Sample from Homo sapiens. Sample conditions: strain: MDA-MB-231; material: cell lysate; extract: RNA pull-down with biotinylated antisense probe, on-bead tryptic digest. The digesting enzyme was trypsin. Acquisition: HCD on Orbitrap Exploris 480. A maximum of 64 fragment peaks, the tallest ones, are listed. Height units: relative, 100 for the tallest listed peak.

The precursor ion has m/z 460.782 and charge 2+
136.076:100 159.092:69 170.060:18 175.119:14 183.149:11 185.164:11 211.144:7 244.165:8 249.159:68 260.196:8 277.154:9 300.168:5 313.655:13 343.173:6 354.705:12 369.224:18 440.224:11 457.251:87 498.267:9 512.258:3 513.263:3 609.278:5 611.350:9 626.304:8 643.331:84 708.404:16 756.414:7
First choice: IVPLEPPR
Estimated confidence: probable, 90%
Chemical formula: C43H73N11O11; Intensity explained: 14%; Backbone bonds with an ion: 5 of 7; Protein match: CST complex subunit CTC1 (CTC1, Q2NKJ3); Neutral mass: 919.549 Da
Marked peaks: 175.119 -> y1, 369.224 -> y3, 498.267 -> y4, 611.350 -> y5, 708.404 -> y6, 354.705 -> y6^2, 185.164 -> a2